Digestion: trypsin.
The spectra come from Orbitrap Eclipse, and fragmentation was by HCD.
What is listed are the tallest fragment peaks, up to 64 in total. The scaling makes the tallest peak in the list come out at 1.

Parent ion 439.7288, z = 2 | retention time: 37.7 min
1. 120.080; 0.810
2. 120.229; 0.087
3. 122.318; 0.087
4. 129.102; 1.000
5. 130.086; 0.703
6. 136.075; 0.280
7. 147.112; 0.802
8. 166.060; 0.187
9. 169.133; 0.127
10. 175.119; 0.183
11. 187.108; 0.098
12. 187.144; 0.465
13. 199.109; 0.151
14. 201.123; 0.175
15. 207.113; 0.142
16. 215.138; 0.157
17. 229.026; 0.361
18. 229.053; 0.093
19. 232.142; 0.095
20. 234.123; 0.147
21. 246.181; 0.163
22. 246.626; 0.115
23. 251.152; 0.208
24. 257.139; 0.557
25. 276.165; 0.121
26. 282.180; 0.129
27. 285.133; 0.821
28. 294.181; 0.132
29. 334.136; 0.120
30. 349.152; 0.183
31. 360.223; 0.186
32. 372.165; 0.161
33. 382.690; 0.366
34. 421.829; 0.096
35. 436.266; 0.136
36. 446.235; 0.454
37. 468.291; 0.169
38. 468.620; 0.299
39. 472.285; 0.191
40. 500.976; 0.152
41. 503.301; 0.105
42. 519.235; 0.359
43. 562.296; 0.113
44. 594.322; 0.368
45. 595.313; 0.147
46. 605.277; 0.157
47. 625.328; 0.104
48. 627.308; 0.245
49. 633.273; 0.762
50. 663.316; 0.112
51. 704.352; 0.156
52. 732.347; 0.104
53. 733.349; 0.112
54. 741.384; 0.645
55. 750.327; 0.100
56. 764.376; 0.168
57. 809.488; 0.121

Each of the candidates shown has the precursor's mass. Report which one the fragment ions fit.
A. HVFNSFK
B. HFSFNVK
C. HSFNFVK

The peptide is HFSFNVK (B). Matching b and y ions: 4 for A, 10 for B and 6 for C.

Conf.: very strong, 99%
Interpreted peaks:
ion	m/z
y1-H2O	129.102
b2	285.133
Imm-F	120.080
y1	147.112
b5	633.273
y1-NH3	130.086
y6	741.384
a2	257.139
y5	594.322
b4	519.235
y3	360.223
SFN internal	349.152
y2	246.181
b3	372.165
a5	605.277
a6	704.352
b6	732.347